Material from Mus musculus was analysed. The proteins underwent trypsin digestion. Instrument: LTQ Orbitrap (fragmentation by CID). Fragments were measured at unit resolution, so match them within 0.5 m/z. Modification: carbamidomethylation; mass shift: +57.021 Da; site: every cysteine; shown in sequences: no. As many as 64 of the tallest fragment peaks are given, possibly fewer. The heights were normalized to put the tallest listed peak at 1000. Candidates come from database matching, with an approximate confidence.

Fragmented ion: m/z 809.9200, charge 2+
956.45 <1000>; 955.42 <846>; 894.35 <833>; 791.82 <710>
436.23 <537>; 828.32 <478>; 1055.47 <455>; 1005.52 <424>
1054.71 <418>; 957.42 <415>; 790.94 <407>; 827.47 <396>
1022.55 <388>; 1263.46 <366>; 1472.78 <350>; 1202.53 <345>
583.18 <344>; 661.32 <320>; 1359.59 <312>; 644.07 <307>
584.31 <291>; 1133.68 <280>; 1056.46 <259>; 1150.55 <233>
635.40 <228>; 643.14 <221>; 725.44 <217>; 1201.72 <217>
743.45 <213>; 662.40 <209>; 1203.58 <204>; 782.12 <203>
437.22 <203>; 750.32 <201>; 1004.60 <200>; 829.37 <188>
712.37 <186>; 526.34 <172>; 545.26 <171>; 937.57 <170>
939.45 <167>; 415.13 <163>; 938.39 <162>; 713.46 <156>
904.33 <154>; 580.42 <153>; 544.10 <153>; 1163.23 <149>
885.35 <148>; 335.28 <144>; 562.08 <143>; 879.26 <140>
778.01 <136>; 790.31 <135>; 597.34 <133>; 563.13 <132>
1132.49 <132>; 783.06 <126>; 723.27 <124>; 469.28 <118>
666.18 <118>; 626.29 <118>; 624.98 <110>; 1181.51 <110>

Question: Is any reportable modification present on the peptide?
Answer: Reportable modification: yes; oxidation on M10.

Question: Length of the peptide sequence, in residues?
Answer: It has 14 residues.

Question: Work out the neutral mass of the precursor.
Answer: Evaluating 2 × (m/z − 1.00728) gives 1617.825 Da.

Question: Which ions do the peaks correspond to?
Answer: 894.35: y8, 1022.55: y9, 1263.46: y11, 1472.78: b13, 1359.59: b12, 1150.55: y10, 635.40: y5, 725.44: b6, 750.32: y6, 580.42: b5-NH3, 790.31: y7-NH3, 597.34: b5, 1132.49: y10-H2O, 469.28: b4

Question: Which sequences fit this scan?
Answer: ILELQQSGDM(+15.99)DILK
Confidence: 99%

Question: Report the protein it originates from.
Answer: Glutamate receptor ionotropic, delta-2 (Grid2, Q61625), residues 788 to 801.

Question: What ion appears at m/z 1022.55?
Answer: Peak m/z 1022.55 -> y9: the last 9 residues (QSGDMDILK), charge 1+.